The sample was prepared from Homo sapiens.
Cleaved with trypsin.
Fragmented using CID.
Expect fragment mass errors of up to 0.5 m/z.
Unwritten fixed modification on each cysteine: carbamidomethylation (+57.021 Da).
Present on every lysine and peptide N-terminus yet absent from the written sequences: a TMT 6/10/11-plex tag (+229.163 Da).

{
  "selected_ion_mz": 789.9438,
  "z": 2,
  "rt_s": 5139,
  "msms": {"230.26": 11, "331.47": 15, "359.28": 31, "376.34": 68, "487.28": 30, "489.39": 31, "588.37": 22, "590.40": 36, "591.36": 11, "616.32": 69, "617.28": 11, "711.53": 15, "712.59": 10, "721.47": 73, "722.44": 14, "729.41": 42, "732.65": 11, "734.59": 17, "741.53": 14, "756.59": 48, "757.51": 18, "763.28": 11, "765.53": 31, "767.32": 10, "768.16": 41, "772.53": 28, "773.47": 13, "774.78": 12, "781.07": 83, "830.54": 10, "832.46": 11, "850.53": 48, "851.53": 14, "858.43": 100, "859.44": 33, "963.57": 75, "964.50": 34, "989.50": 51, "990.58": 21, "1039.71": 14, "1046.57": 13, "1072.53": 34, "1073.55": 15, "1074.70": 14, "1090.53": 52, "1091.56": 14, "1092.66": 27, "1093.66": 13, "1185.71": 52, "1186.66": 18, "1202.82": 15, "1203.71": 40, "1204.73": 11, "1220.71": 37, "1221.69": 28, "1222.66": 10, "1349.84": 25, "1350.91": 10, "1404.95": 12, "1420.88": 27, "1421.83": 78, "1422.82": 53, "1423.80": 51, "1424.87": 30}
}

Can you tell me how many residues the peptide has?
9 amino acid residues.

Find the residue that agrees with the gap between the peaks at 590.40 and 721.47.
A residue mass of 131.04, that of methionine (M), matches the observed gap of 131.07.

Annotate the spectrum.
376.34  y1
489.39  y2
590.40  y3
721.47  y4
850.53  y5
963.57  y6
1092.66  y7
1220.71  y8
359.28  b1
487.28  b2
616.32  b3
729.41  b4
858.43  b5
989.50  b6
1090.53  b7
1203.71  b8
832.46  y5-H2O
1072.53  b7-H2O
588.37  a3
781.07  precursor-H2O^2
591.36  y3 13C
617.28  b3 13C
722.44  y4 13C
851.53  y5 13C
859.44  b5 13C
964.50  y6 13C
990.58  b6 13C
1091.56  b7 13C
1093.66  y7 13C
1204.73  b8 13C
1221.69  y8 13C

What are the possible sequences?
EQELEMTIK, 99%

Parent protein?
Golgin subfamily A member 4 (GOLGA4, Q13439), residues 2009 to 2017.